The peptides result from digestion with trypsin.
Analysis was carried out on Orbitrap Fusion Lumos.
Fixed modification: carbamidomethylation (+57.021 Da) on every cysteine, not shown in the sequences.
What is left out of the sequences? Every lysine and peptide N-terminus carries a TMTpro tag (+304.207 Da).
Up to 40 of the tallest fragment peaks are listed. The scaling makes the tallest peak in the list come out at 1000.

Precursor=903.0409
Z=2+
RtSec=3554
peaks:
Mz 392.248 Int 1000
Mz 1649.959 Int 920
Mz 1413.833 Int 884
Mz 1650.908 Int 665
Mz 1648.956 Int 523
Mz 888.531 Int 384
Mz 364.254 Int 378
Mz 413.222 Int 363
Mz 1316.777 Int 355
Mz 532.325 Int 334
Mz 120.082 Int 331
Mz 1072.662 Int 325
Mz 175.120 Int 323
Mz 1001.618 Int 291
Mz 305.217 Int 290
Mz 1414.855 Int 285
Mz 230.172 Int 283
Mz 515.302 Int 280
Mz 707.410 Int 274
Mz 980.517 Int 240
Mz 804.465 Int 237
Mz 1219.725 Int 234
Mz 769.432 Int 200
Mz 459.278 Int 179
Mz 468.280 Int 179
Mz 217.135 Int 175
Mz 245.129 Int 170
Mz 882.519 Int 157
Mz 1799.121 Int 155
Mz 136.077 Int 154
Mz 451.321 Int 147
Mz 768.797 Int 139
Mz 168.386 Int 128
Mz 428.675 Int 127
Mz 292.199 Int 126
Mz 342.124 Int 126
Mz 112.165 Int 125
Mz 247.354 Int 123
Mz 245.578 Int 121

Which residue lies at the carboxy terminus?
R = arginine.

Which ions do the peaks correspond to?
y1 (175.120) | y4 (532.325) | y8 (888.531) | y9 (1001.618) | y10 (1072.662) | y11 (1219.725) | y12 (1316.777) | y13 (1413.833) | b1 (392.248) | b5 (804.465) | y4-NH3 (515.302) | a1 (364.254) | int(PF-CO) (217.135) | int(PF) (245.129) | int(PPFA) (413.222) | immonium F (120.082) | tag ion (305.217)

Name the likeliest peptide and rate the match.
SPPFALATALPFLR
Reliability: 0.99